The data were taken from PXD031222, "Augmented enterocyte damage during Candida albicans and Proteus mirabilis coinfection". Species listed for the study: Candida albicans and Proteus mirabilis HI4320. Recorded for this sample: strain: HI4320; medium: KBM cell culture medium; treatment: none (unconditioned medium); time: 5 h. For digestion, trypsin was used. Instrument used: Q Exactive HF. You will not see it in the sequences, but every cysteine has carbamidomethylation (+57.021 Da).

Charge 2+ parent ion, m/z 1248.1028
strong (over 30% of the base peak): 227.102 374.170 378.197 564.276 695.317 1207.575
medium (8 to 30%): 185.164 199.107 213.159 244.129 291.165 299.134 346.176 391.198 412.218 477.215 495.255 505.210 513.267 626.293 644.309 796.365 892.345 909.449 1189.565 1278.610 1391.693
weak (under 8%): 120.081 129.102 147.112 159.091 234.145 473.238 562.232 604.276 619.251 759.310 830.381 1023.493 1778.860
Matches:
1. VLPEFMGGSADLAPSNLTMWSGSK [very strong]
Mods: none; Formula: C110H171N27O35S2; Calculated mass: 2494.1872 Da; Share of listed intensity explained: 86%; Bonds covered: 13 of 23; Source protein: Transketolase (tktA, B4EUH6); Position in protein: 371-394; Stretches of unproven order: V1-L2, P3-D11, P14-S15
Peak labels: 147.112 -> y1 | 234.145 -> y2 | 291.165 -> y3 | 378.197 -> y4 | 564.276 -> y5 | 695.317 -> y6 | 796.365 -> y7 | 909.449 -> y8 | 1023.493 -> y9 | 1207.575 -> y11 | 1278.610 -> y12 | 1391.693 -> y13 | 213.159 -> b2 | 129.102 -> y1-H2O | 1189.565 -> y11-H2O | 185.164 -> a2 | 199.107 -> int PE-CO | 227.102 -> int PE | 299.134 -> int PSN | 346.176 -> int LTM | 374.170 -> int PEF | 412.218 -> int PSNL | 505.210 -> int PEFM | 513.267 -> int PSNLT | 562.232 -> int PEFMG | 619.251 -> int PEFMGG | 644.309 -> int PSNLTM | 120.081 -> immonium F | 159.091 -> immonium W